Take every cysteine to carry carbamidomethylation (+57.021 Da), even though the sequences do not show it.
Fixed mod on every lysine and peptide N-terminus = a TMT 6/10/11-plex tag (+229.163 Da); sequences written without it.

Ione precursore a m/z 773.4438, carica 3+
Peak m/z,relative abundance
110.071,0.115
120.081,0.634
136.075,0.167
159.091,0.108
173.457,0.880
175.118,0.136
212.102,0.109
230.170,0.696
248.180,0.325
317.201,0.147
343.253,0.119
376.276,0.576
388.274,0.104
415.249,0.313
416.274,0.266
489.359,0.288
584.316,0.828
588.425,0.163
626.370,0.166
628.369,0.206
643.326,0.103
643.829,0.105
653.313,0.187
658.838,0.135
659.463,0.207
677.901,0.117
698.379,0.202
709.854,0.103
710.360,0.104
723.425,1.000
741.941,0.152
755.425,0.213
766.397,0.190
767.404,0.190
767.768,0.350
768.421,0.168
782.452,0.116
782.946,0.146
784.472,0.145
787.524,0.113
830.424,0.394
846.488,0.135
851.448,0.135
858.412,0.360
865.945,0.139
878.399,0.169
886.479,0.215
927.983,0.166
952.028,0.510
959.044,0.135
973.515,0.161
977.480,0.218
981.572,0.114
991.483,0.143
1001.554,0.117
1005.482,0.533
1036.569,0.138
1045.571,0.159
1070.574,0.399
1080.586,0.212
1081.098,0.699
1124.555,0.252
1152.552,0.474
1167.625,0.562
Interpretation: SVPNQPSTNEILQAVLK with a sodium ion in place of a proton (+21.982 Da); the site is not settled (90%)
Labelled peaks: 230.170 intact tag, 317.201 b1, 376.276 y1, 388.274 a2, 416.274 b2, 489.359 y2, 588.425 y3, 659.463 y4, 755.425 b5, 767.768 parent-NH3+++, 782.452 y12++, 787.524 y5, 846.488 y13++, 952.028 y15++, 1001.554 y16++

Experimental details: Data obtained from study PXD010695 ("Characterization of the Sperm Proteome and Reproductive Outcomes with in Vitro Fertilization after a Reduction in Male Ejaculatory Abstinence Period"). Species sampled: Homo sapiens. Sample details: material: sperm from semen; clinical group: normal. The protein sample was treated with trypsin for digestion. Spectra from Orbitrap Fusion, fragmentation method HCD.